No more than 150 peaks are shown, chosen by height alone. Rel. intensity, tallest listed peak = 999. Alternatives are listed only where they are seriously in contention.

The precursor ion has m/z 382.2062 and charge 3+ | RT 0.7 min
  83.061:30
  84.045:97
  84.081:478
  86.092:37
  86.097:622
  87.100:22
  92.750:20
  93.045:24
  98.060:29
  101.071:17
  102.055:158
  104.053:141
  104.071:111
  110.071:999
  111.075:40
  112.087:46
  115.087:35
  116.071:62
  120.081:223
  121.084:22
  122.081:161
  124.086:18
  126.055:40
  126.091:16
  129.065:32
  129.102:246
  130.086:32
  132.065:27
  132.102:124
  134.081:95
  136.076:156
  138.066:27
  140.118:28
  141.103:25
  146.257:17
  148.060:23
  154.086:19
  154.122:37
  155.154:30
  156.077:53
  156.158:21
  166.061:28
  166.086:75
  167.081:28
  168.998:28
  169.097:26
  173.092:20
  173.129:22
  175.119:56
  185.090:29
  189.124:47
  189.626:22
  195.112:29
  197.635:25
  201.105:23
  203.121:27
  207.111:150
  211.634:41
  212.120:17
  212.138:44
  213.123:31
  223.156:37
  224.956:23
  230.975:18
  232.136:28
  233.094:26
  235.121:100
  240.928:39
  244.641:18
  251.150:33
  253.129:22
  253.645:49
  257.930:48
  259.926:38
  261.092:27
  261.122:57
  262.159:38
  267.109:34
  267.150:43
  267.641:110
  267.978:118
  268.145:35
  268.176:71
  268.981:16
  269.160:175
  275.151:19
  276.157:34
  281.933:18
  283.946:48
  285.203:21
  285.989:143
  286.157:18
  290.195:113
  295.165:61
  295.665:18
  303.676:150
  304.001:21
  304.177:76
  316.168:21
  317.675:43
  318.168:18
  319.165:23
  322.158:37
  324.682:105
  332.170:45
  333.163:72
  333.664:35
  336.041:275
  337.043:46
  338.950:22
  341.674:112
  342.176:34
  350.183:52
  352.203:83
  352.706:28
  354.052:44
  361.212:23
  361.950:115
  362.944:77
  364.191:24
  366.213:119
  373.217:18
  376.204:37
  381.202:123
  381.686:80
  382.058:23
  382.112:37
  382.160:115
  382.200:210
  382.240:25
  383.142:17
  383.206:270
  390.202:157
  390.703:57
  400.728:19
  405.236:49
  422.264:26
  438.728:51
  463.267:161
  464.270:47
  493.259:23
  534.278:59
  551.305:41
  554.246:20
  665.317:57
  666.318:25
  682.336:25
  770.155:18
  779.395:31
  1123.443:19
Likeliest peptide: KRHEMPPHI
Confidence: 99%
Precursor mass error: -0.3 ppm
Precursor neutral mass: 1143.597 Da
Order not fixed by the main ion series: K1-R2
Peak identities: 84.045 -> imm(E-H2O) | 84.081 -> imm(K-NH3) | 86.097 -> imm(L/I) | 87.100 -> imm(L/I) M+1 | 102.055 -> imm(E) | 104.053 -> imm(M) | 110.071 -> imm(H) | 111.075 -> imm(H) M+1 | 112.087 -> imm(R-NH3) | 132.102 -> y1 | 195.112 -> internal PP | 203.121 -> b3-NH3^2 | 211.634 -> b3^2 | 232.136 -> y4^2 | 233.094 -> internal EM-CO | 235.121 -> internal PH | 251.150 -> y2-H2O | 261.092 -> internal EM | 267.109 -> internal HE | 267.150 -> b4-H2O^2 | 267.641 -> b4-NH3^2 | 268.145 -> b4-NH3^2 M+1 | 268.176 -> b2-NH3 | 269.160 -> y2 | 276.157 -> b4^2 | 285.203 -> b2 | 332.170 -> internal PPH | 333.163 -> b5-NH3^2 | 333.664 -> b5-NH3^2 M+1 | 341.674 -> b5^2 | 342.176 -> b5^2 M+1 | 366.213 -> y3 | 376.204 -> precursor-H2O^3 | 390.202 -> b6^2 | 390.703 -> b6^2 M+1 | 405.236 -> b3-NH3 | 422.264 -> b3 | 438.728 -> b7^2 | 463.267 -> y4 | 464.270 -> y4 M+1 | 534.278 -> b4-NH3 | 551.305 -> b4 | 554.246 -> internal RHEM | 665.317 -> b5-NH3 | 666.318 -> b5-NH3 M+1 | 682.336 -> b5 | 779.395 -> b6

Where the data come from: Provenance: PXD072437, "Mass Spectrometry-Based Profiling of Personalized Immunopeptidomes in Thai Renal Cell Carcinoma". Organism(s): Homo sapiens. Experimental condition: material: kidney tumour tissue; clinical group: renal cell carcinoma; extract: HLA class I immunopeptides (W6/32 immunoprecipitation); fraction: 1. Peptides analyzed as is, no protease digest. Instrument of acquisition: Q Exactive HF.